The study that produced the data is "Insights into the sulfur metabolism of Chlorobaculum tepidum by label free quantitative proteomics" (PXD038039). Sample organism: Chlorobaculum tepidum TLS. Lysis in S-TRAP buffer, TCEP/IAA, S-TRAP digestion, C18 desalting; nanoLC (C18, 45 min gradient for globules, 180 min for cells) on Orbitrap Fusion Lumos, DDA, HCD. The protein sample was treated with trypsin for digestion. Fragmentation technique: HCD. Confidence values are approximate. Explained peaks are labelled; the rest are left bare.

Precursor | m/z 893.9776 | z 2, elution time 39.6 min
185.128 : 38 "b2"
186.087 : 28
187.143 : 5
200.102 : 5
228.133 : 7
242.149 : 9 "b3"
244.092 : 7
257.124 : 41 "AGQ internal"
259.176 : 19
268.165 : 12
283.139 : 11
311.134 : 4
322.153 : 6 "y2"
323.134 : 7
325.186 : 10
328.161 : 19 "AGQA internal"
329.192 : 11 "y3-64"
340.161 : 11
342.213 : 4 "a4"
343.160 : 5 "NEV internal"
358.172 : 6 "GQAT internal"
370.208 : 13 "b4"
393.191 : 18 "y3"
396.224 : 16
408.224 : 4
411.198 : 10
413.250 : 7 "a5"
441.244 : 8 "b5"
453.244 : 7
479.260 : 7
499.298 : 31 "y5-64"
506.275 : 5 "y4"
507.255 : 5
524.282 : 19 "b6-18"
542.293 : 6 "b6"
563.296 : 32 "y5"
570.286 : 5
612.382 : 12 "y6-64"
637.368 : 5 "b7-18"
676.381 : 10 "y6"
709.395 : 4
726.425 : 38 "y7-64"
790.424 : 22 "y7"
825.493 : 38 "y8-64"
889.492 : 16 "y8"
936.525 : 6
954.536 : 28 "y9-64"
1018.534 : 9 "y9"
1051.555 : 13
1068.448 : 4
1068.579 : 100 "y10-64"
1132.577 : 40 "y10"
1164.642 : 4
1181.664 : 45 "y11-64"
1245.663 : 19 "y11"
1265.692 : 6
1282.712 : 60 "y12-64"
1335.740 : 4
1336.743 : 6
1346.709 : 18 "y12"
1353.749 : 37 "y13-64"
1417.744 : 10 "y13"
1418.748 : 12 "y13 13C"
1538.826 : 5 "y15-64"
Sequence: LAGQATINEVNIGIAM[+15.9949]R, 0.99
Mods: oxidation on M16; Elemental formula: C75H131N23O25S; Mass error: -0.0 ppm; Matched intensity: 78%; Cleavages seen: 14 of 16; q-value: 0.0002; Protein match: Signal recognition particle protein (ffh, Q8KD87); Neutral mass: 1785.941 Da